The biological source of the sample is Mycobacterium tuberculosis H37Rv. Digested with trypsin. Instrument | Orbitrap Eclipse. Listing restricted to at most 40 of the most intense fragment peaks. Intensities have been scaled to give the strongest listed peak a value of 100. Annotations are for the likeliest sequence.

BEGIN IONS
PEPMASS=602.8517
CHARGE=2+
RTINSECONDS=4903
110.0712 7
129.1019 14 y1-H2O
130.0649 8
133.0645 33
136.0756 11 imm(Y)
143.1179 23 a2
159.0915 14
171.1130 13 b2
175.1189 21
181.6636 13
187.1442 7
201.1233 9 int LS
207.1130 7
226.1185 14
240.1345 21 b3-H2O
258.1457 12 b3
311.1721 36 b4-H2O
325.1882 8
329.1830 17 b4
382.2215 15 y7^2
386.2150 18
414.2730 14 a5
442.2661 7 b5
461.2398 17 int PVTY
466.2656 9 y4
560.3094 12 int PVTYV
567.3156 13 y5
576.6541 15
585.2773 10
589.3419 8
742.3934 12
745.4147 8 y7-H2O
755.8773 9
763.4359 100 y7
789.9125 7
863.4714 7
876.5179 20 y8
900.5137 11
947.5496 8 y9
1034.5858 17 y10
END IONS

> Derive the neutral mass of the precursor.
Applying (m/z − 1.00728) × 2 yields 1203.689 Da.

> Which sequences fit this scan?
  GLSALPVTYVGK (almost certain)

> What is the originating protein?
Putative cardiolipin synthase (pgsA2, P9WPG5), residues 120 to 131.

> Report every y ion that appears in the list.
y4, y5, y7, y8, y9 and y10.

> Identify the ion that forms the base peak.
Identity of m/z 763.4359: y7 - the last 7 residues (PVTYVGK), charge 1+.

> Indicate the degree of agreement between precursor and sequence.
Using the theoretical m/z of 602.8504, one obtains an error of +2.1 ppm.